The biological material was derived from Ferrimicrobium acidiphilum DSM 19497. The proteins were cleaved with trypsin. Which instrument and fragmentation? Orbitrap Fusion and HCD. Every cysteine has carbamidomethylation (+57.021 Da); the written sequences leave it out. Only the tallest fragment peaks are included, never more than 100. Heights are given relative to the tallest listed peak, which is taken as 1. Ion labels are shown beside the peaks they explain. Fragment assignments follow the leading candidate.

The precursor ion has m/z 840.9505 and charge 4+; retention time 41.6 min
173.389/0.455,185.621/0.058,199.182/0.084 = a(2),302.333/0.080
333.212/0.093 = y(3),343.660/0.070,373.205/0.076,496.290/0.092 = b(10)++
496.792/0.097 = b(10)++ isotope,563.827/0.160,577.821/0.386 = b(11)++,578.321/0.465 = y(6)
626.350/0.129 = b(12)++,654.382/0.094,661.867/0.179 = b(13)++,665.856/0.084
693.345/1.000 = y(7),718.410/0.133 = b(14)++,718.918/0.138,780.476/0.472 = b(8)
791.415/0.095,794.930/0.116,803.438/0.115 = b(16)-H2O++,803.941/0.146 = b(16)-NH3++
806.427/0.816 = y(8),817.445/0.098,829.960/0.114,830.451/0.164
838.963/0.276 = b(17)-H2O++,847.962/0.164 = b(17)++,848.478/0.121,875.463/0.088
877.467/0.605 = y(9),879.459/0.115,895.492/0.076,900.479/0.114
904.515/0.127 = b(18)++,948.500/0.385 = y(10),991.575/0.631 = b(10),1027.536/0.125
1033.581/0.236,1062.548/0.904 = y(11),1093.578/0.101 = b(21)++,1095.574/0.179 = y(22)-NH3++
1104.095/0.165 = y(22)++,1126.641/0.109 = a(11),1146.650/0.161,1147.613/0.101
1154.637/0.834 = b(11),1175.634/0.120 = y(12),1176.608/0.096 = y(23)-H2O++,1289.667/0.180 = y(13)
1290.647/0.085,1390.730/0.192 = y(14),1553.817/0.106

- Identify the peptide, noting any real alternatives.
  #1 LIARPAGTPNYPALSTAIYTNINAALN(deam)GSTSVK	confident, 98%